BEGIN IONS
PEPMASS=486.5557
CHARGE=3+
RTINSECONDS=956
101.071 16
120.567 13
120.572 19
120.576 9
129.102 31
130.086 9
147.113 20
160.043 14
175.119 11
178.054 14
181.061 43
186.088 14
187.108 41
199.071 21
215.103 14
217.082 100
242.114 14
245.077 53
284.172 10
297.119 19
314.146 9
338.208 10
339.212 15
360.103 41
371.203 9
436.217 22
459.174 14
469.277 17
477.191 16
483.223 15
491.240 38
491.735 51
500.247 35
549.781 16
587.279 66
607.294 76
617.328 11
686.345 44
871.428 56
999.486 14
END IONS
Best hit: DEDVQGQVSESHK, probability 0.99
Chemical formula: C58H92N18O26
Theoretical neutral mass: 1456.6430 Da
Mass error: +1.5 ppm
Matched intensity: 78%
Protein match: Zinc finger protein sdc-3 (sdc-3, P34706)
Protein positions: 2065-2077
Measured neutral mass: 1456.645 Da
Specificity: one end was not made by the enzyme
Residues whose order the peaks leave open: D1-E2, G6-Q7
Fragment ions:
imm. Q	101.071
y1-H2O	129.102
y1-NH3	130.086
y1	147.113
int. QG	186.088
int. VS	187.108
int. DV	215.103
a2	217.082
y4-NH3++	242.114
b2	245.077
y2	284.172
int. QGQ	314.146
b3	360.103
y3	371.203
y8++	436.217
b4	459.174
y4-NH3	483.223
y9-H2O++	491.240
y9-NH3++	491.735
y4	500.247
y10++	549.781
y5	587.279
y11++	607.294
y6	686.345
y8	871.428
y9	999.486

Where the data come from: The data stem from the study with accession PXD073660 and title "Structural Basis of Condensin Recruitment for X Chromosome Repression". Taxon: Caenorhabditis elegans. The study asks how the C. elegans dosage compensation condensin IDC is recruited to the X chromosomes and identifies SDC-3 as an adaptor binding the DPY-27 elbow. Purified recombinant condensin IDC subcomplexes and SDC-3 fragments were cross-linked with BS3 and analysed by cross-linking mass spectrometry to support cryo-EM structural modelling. Recorded for this sample: treatment: BS3 cross-linking; dose: 0.5 mM BS3; extract: in-gel trypsin digest of cross-linked bands. Digested with trypsin. Data were collected on Orbitrap Ascend.